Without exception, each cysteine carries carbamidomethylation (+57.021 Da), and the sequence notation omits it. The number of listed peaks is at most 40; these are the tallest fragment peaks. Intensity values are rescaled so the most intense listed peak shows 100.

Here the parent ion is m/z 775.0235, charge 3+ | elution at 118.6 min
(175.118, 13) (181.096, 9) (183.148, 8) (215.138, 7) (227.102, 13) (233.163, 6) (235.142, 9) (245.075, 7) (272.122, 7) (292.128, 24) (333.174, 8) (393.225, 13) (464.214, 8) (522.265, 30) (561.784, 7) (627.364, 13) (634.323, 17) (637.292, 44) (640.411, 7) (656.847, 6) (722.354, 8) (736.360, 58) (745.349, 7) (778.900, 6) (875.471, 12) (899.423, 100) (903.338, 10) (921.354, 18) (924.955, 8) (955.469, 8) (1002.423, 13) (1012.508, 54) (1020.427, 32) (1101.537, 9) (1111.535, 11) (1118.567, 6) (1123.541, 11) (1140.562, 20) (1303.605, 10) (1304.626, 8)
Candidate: ASGCSLTDEVYQLYVDEAFR
ID confidence: 0.99
PTMs: only the fixed ones | Elemental formula: C101H151N25O36S | Explained intensity: 68% | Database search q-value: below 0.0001 | Source protein: Ribonuclease (BATR1942_07150, A0ABM5LWV3) | Residues: 286-305 | Taxon: Bacillus atrophaeus | Observed mass: 2322.049 Da
Peak identities: 899.423 (y7); 736.360 (y6); 1012.508 (y8); 637.292 (y5); 1020.427 (b10); 522.265 (y4); 292.128 (int(YQ)); 1140.562 (y9); 921.354 (b9); 175.118 (y1); 1002.423 (b10-H2O); 393.225 (y3); 1123.541 (y9-NH3); 245.075 (int(DE)); 215.138 (int(LT)); 561.784 (y9-H2O^2)

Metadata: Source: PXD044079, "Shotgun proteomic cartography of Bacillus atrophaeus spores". organism=Bacillus atrophaeus ATCC 9372. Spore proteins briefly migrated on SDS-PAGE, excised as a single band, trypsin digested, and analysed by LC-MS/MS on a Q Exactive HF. Enzymatic digestion was performed using trypsin. Measured on Q Exactive HF.